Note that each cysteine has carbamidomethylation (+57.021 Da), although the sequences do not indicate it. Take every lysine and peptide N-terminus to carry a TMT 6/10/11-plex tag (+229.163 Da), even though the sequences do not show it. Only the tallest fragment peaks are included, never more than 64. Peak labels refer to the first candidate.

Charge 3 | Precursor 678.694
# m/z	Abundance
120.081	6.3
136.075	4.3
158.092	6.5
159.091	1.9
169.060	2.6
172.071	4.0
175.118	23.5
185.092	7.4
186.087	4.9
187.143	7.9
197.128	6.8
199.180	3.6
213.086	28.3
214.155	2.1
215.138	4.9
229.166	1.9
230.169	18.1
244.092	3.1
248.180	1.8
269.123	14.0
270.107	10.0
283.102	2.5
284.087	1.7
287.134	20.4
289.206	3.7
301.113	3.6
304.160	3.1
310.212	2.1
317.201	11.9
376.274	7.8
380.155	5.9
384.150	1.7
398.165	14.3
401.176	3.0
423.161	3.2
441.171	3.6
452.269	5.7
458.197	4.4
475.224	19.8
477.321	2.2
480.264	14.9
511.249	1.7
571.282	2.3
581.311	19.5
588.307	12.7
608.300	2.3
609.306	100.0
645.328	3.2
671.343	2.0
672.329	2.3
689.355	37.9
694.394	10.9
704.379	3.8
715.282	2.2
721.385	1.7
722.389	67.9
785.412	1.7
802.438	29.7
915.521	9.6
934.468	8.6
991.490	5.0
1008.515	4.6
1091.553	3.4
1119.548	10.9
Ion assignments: b_3 = 609.306; b_4 = 722.389; y_6 = 689.355; y_7 = 802.438; internal-PD = 213.086; y_1 = 175.118; y_2-17 = 287.134; y_4 = 475.224; a_3 = 581.311; whole tag = 230.169; b_2 = 480.264; internal-PDGQ = 398.165; y_5 = 588.307; b_1 = 317.201; b_8 = 1119.548; a_4 = 694.394; internal-PDG = 270.107; y_8 = 915.521; b_6 = 934.468; internal-IT-28 = 187.143; internal-PD-28 = 185.092; internal-IT-18 = 197.128; y_1-17 = 158.092; a_2 = 452.269; b_7 = 991.490; internal-IT = 215.138; internal-GQ = 186.087; y_4-17 = 458.197; Imm-Y = 136.075; internal-GN = 172.071; b_4-18 = 704.379; a_1 = 289.206; internal-DGQ = 301.113; a_8 = 1091.553; y_2 = 304.160; internal-NE = 244.092; y_3-17 = 401.176; y_6-17 = 672.329; y_5-17 = 571.282; y_6-18 = 671.343; internal-PDGQI = 511.249; y_7-17 = 785.412
ID: SYELPDGQIITIGNER (confident)
Chemical formula: C86[13C]4H145N22[15N]O30 | Intensity explained: 88% | Bonds covered: 13 of 15 | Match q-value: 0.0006 | Residues the ladder does not order: P5-D6, G13-N14

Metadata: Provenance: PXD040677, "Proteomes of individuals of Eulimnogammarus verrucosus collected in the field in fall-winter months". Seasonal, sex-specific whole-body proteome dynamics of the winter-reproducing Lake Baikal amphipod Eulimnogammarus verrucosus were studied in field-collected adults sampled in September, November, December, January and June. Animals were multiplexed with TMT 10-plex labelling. Protein cleavage by trypsin. Spectra from Q Exactive HF. Multiply charged fragments may be listed at their singly charged m/z, since the data were charge-deconvoluted.